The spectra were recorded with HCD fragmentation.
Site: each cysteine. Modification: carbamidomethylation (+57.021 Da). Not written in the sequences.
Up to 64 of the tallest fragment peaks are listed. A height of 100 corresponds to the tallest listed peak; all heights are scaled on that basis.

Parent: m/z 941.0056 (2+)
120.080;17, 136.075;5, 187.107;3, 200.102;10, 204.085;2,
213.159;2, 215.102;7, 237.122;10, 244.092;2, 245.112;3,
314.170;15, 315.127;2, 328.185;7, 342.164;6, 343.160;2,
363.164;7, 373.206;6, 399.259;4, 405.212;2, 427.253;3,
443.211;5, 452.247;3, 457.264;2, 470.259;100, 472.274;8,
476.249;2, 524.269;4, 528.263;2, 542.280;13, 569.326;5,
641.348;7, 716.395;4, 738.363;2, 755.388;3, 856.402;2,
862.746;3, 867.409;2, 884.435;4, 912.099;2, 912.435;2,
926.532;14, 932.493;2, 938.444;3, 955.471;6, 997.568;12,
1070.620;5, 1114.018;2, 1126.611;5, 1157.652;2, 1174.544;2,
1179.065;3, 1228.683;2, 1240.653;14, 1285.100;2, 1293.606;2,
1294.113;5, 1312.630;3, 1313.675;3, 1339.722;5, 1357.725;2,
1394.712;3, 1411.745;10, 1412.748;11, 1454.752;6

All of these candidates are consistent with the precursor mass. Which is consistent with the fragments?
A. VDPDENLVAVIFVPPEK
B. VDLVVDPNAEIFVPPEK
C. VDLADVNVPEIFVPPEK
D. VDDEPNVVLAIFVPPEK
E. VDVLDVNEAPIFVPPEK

E: VDVLDVNEAPIFVPPEK.

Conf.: 99%
Assignments: 120.080: F immonium, 187.107: a2, 213.159: internal VL, 215.102: b2, 244.092: internal NE, 314.170: b3, 315.127: internal NEA, 328.185: internal DVL, 343.160: internal VNE, 373.206: y3, 399.259: a4, 427.253: b4, 443.211: internal DVLD, 452.247: y4-H2O, 470.259: y4, 524.269: b5-H2O, 542.280: b5, 569.326: y5, 641.348: b6, 716.395: y6, 738.363: b7-NH3, 755.388: b7, 867.409: b8-NH3, 884.435: b8, 926.532: y8, 932.493: prec-NH3++, 938.444: b9-NH3, 955.471: b9, 997.568: y9, 1126.611: y10, 1240.653: y11, 1339.722: y12, 1394.712: b13-NH3, 1411.745: b13, 1412.748: b13 isotope, 1454.752: y13